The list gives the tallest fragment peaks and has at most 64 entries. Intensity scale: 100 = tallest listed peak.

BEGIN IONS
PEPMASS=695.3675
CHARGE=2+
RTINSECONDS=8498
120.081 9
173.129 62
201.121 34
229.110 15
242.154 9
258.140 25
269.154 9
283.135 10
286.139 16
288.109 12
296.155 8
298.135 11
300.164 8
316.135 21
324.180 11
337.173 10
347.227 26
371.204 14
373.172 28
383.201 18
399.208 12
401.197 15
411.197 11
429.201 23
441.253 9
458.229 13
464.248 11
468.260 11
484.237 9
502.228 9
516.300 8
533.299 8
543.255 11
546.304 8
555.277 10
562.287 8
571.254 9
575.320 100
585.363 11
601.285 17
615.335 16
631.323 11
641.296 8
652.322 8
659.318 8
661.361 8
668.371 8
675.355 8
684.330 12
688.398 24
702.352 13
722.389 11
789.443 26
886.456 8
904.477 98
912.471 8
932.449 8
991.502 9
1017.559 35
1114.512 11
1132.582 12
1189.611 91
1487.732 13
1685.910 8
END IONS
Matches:
1) SLGDIDTLPMSLK (possible)
2) SLGDLDTLPMSLK (possible)
Leucine and isoleucine cannot be told apart here.
Neutral mass: 1388.720 Da
What each peak is (best match):
mz,ion
173.129,a2
201.121,b2
258.140,b3
286.139,LGD internal
347.227,y3
373.172,b4
575.320,y5
601.285,b6
684.330,b7-H2O
688.398,y6
789.443,y7
886.456,y8-H2O
904.477,y8
912.471,b9
1017.559,y9
1132.582,y10
1189.611,y11

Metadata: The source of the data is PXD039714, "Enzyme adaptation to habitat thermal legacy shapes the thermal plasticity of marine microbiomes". Conditions of this sample: organism: marine sediment microbial community; material: marine sediment proteome. The protein sample was treated with trypsin for digestion. For these measurements the instrument was TripleTOF 5600.